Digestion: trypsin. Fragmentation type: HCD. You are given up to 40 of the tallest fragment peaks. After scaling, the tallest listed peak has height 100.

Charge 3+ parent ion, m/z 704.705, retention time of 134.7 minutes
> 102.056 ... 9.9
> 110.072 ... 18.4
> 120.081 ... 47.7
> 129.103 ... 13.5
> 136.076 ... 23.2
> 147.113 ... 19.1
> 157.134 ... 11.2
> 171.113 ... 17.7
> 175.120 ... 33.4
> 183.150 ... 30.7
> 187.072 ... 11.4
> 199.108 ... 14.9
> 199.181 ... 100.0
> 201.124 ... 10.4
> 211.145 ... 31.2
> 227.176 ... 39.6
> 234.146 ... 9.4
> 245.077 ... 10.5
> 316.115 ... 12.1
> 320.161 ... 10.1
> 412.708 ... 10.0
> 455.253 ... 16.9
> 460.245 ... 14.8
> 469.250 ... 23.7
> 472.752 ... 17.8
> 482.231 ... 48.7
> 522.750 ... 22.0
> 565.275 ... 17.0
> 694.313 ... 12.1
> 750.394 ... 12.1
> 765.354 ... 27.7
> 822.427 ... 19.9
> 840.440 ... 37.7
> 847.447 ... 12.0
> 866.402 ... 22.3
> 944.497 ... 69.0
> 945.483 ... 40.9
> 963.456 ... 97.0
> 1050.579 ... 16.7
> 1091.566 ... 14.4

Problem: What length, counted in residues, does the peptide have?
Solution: Peptide length = 19 residues.

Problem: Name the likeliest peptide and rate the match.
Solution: (+42.01)-FGKHGGTIPIVPTAEFQDR 99%

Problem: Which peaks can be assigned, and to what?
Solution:
  102.056 immonium E
  110.072 immonium H
  120.081 immonium F
  171.113 internal PT-CO
  175.120 y1+
  183.150 internal IP-CO
  199.108 internal PT
  211.145 internal IP
  460.245 b9-H2O++
  469.250 b9++
  482.231 y8++
  565.275 y4+
  694.313 y5+
  765.354 y6+
  822.427 b8-H2O+
  840.440 b8+
  866.402 y7+
  963.456 y8+
  1050.579 b10+

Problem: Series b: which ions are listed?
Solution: b8, b9 and b10.